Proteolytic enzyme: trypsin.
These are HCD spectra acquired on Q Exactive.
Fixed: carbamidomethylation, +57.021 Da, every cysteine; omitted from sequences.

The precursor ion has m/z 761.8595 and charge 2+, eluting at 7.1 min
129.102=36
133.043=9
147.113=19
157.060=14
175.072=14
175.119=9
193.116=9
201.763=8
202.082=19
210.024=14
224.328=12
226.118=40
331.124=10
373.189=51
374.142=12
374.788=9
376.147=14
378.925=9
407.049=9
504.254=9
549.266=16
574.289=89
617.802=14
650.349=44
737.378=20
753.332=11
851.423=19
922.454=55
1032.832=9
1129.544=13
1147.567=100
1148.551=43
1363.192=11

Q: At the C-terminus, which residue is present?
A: Lysine (K)

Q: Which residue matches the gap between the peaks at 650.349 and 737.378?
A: The gap equals 87.029 and corresponds to serine (S), which has a residue mass of 87.032.

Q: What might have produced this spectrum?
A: SSNSPQANSPSFTAK
Assignment confidence: 0.99

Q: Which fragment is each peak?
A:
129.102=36 y1-H2O+
133.043=9 unknown
147.113=19 y1+
157.060=14 b2-H2O+
175.072=14 b2+
175.119=9 unknown
193.116=9 unknown
201.763=8 unknown
202.082=19 internal SN
210.024=14 unknown
224.328=12 unknown
226.118=40 internal PQ
331.124=10 unknown
373.189=51 unknown
374.142=12 unknown
374.788=9 unknown
376.147=14 b4+
378.925=9 unknown
407.049=9 unknown
504.254=9 unknown
549.266=16 unknown
574.289=89 y11++
617.802=14 y12++
650.349=44 y6+
737.378=20 y7+
753.332=11 unknown
851.423=19 y8+
922.454=55 y9+
1032.832=9 unknown
1129.544=13 y11-H2O+
1147.567=100 y11+
1148.551=43 unknown
1363.192=11 unknown